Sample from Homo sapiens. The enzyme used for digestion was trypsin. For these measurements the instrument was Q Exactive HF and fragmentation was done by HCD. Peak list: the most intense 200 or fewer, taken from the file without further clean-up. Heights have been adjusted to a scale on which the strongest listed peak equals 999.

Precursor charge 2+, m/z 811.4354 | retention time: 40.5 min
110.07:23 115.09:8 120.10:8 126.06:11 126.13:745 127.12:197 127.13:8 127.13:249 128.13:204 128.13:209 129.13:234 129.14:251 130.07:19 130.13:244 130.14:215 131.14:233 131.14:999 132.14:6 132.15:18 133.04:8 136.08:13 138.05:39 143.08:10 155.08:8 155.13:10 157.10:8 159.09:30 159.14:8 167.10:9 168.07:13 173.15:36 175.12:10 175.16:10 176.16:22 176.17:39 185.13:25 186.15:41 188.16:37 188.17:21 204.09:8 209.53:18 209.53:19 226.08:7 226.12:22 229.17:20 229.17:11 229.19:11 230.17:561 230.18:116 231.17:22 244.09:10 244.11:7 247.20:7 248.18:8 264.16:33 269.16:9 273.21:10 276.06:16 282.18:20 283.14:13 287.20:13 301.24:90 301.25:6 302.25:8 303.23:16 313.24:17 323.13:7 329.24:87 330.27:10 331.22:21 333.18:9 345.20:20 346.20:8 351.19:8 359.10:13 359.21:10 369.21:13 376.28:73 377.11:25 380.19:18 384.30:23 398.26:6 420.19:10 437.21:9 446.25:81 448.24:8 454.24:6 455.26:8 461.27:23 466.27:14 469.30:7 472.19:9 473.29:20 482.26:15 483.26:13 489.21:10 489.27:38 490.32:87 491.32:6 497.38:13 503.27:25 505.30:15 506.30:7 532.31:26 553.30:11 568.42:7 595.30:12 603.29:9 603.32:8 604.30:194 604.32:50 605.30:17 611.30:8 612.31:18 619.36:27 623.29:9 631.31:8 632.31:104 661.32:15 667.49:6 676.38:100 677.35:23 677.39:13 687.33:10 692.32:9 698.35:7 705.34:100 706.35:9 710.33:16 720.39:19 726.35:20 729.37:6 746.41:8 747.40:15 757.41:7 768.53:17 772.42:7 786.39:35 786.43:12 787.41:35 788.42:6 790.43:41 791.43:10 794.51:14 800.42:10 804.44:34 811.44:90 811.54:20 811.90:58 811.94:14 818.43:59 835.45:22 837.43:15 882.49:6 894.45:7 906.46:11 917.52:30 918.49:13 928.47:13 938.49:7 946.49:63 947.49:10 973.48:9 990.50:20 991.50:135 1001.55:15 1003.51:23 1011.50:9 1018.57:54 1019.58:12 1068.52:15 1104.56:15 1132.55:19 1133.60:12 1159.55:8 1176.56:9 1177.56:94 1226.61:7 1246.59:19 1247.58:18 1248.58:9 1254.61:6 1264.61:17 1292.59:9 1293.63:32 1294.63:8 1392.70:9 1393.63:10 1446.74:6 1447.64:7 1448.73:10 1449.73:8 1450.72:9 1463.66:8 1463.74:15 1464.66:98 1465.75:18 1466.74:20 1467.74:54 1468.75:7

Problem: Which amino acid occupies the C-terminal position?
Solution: That is lysine (K).

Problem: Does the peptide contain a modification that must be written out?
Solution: Yes. To report: a TMT 6/10/11-plex tag on the N-terminus, carbamidomethylation on C2 and a TMT 6/10/11-plex tag on K10.

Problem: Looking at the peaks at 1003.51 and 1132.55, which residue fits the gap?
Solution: The observed gap, 129.04, agrees with the residue mass of glutamate (E), 129.04.

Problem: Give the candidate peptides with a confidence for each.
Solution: [TMT6plex]-VC[Carbamidomethyl]DTLQGENK[TMT6plex]
Assignment confidence: 0.99

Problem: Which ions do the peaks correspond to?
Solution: {"376.28": "y1", "490.32": "y2", "619.36": "y3", "676.38": "y4", "804.44": "y5", "917.52": "y6", "1018.57": "y7", "1133.60": "y8", "1293.63": "y9", "329.24": "b1", "489.27": "b2", "604.30": "b3", "705.34": "b4", "818.43": "b5", "946.49": "b6", "1003.51": "b7", "1132.55": "b8", "1246.59": "b9", "473.29": "y2-17", "786.43": "y5-18", "787.41": "y5-17", "1001.55": "y7-17", "687.33": "b4-18", "800.42": "b5-18", "928.47": "b6-18", "301.24": "a1", "461.27": "a2", "677.35": "a4", "790.43": "a5", "918.49": "a6", "1104.56": "a8", "811.44": "prec^2", "359.10": "internal C[Carbamidomethyl]DT-18", "377.11": "internal C[Carbamidomethyl]DT", "133.04": "Imm-C(cam)", "230.17": "whole tag", "126.13": "tag reporter", "127.12": "tag reporter", "127.13": "tag reporter", "127.13": "tag reporter", "128.13": "tag reporter", "128.13": "tag reporter", "129.13": "tag reporter", "129.14": "tag reporter", "130.13": "tag reporter", "130.14": "tag reporter", "131.14": "tag reporter", "131.14": "tag reporter", "132.14": "tag reporter M+1", "132.15": "tag reporter M+1", "231.17": "whole tag M+1", "302.25": "a1 M+1", "491.32": "y2 M+1", "605.30": "b3 M+1", "677.39": "y4 M+1", "706.35": "b4 M+1", "788.42": "y5-17 M+1", "791.43": "a5 M+1", "811.94": "prec^2 M+1", "947.49": "b6 M+1", "1019.58": "y7 M+1", "1294.63": "y9 M+1"}

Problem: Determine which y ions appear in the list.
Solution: y1, y2, y3, y4, y5, y6, y7, y8 and y9.

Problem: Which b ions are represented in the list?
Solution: b1, b2, b3, b4, b5, b6, b7, b8 and b9.

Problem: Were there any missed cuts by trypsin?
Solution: None were missed.

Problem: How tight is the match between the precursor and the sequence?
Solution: With a calculated m/z of 811.4346, the error comes to +1.0 ppm.